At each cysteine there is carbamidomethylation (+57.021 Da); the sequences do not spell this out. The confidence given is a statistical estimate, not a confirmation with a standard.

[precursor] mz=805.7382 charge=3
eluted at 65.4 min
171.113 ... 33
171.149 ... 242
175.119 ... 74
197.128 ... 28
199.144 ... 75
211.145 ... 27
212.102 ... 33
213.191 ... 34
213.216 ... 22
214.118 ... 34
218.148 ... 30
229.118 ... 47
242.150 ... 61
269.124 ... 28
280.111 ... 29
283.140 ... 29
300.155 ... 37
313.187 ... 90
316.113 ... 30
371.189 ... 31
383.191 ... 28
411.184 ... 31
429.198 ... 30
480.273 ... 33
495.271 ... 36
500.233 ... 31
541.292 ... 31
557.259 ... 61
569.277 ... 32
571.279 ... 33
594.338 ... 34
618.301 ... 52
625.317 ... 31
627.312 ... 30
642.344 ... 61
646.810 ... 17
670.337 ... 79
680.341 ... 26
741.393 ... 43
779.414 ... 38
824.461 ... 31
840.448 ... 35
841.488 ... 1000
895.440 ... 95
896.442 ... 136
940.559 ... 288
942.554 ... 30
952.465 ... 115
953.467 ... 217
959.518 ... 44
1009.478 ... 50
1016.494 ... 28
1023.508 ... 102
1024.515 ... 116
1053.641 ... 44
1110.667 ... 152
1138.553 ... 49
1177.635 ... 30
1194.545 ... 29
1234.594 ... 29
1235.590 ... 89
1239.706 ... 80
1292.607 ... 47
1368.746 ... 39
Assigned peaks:
| m/z | ion |
|---|---|
| 218.148 | y2 +AK |
| 480.273 | y4 +YV |
| 627.312 | y5 +M(ox) |
| 1023.508 | y9 |
| 1138.553 | y10 +D |
| 1016.494 | y18^2 |
| 199.144 | b2 +VV |
| 313.187 | b3 +N |
| 959.518 | y9-CH4SO |
| 171.149 | a2 |
| 1024.515 | y9 13C |
Sequence: VVNAPIFHVNADDPEAVM(ox)YVAK
Est. probability: 0.90
Mods: oxidation on M18 | Precursor mass error: -0.5 ppm | Share of listed intensity explained: 18% | Cleavages seen: 8 of 21 | Protein match: oxoglutarate dehydrogenase (succinyl-transferring) (DPMN_024570, A0A9D4LPE3) | Taxon: Dreissena polymorpha | Measured neutral mass: 2414.193 Da

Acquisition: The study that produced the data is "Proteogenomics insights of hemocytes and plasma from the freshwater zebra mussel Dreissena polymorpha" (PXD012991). Sample from Dreissena polymorpha. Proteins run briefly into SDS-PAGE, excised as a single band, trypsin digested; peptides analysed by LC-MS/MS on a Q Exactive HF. Protease for the digest: trypsin.